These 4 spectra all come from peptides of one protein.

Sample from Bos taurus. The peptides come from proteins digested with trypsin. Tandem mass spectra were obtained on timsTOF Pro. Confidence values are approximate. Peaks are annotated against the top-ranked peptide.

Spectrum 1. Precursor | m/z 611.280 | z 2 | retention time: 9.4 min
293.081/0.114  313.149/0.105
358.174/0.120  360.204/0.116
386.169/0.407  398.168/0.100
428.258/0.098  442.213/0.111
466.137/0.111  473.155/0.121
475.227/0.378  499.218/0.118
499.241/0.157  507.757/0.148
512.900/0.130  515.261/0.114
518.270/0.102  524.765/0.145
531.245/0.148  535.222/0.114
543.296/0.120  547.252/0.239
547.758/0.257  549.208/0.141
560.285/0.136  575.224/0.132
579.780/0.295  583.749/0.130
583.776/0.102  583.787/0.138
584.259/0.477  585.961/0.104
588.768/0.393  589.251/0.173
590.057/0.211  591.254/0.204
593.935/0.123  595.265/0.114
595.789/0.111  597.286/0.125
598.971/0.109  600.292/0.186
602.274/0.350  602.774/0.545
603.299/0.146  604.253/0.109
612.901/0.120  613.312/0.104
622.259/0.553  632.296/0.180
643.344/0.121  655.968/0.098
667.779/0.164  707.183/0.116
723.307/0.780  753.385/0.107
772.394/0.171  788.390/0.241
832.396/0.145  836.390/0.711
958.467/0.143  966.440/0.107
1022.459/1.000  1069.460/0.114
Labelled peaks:
- 360.204: y3 +GQR
- 475.227: y4 +D
- 622.259: y5 +M[Oxidation]
- 723.307: y6 +T
- 836.390: y7 +L
- 1022.459: y9 +GE
- 547.252: y10^2+ +A
- 386.169: b4
- 499.241: b5 +L
- 600.292: b6 +T
- 604.253: y5-18
- 772.394: y7-64
- 358.174: a4
- 602.274: precursor-18^2+
- 602.774: precursor-17^2+
- 547.758: y10^2+ M+1
Candidate peptides:
1. [Carbamidomethyl]-AAGELTM[Oxidation]DGQR (0.90)

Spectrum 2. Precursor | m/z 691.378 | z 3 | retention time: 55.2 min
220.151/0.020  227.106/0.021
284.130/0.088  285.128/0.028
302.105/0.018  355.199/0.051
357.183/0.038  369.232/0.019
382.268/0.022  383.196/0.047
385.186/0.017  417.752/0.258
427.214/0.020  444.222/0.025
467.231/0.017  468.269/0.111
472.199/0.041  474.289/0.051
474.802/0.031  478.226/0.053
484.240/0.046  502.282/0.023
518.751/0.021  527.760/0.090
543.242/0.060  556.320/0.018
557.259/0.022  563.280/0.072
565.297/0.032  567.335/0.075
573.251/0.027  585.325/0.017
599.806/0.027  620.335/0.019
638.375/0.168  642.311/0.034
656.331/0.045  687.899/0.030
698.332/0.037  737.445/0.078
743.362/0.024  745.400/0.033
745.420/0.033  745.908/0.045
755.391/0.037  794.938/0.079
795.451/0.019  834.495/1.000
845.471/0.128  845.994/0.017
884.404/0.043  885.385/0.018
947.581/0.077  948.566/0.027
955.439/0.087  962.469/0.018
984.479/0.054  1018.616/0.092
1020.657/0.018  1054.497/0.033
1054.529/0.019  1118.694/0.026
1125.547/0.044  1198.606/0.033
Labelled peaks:
- 468.269: y4
- 567.335: y5 +V
- 638.375: y6 +A
- 737.445: y7 +V
- 369.232: y7^2+
- 834.495: y8 +P
- 417.752: y8^2+
- 947.581: y9 +L
- 474.289: y9^2+
- 1018.616: y10 +A
- 687.899: y14^2+
- 745.400: y15^2+ +D
- 794.938: y16^2+ +V
- 845.471: y17^2+ +T
- 383.196: b4
- 484.240: b5 +T
- 698.332: b7 +VD
- 884.404: b9 +GE
- 955.439: b10 +A
- 1054.497: b11 +V
- 1125.547: b12 +A
- 565.297: b6-18
- 355.199: a4
- 745.908: y15^2+ M+1
Candidate peptides:
1. GPQ[Deamidated]VTVDGEAVALPVAVGHVR (0.95)

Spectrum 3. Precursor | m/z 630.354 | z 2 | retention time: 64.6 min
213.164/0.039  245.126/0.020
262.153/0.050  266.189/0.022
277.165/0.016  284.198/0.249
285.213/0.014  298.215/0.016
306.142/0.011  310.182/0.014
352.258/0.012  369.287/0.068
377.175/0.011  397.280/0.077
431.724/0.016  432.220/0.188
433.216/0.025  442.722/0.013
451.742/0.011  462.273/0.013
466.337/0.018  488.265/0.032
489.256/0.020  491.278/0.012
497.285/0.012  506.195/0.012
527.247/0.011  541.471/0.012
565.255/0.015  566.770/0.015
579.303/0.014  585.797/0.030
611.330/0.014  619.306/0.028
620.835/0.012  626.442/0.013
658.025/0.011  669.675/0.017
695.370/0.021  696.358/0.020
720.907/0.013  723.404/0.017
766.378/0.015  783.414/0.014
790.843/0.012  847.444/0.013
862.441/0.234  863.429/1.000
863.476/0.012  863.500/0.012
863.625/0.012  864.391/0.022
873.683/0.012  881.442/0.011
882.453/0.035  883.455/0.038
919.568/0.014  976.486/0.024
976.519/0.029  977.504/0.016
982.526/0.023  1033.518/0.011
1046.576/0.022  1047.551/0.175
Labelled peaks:
- 262.153: y2 +SR
- 377.175: y3 +D
- 619.306: y5 +Q[Deamidated]L
- 766.378: y6 +F
- 863.429: y7 +P
- 432.220: y7^2+
- 976.519: y8 +L
- 1047.551: y9 +A
- 284.198: b3 +LVA
- 397.280: b4 +L
- 245.126: y2-17
- 266.189: b3-18
- 369.287: a4
Candidate peptides:
1. LVALPFQ[Deamidated]LDSR (0.95)

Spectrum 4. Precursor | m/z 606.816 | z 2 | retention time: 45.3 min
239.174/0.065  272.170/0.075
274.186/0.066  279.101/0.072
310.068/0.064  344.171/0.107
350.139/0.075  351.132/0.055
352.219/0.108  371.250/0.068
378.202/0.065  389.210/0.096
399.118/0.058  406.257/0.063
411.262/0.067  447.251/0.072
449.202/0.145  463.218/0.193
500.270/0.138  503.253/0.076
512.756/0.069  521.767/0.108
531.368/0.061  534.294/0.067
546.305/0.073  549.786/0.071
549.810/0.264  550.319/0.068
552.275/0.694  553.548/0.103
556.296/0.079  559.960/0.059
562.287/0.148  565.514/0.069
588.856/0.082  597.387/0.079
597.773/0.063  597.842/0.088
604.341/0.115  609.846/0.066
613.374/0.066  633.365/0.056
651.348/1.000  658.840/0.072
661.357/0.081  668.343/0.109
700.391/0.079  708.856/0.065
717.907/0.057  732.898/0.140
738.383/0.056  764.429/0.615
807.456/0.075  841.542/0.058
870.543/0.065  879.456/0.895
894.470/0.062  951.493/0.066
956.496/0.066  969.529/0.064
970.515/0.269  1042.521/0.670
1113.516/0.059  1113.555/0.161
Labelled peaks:
- 274.186: y2 +VR
- 389.210: y3 +N[Deamidated]
- 552.275: y4 +Y
- 651.348: y5 +V
- 764.429: y6 +L
- 879.456: y7 +D
- 1042.521: y8 +Y
- 521.767: y8^2+
- 1113.555: y9 +A
- 449.202: b4
- 562.287: b5 +L
- 661.357: b6 +V
- 512.756: y8-18^2+
- 534.294: a5
- 463.218: int(AYDL)
Candidate peptides:
1. VAYDLVYN[Deamidated]VR (0.98)

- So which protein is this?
  Fc gamma binding protein (FCGBP, A0AAA9SGY6).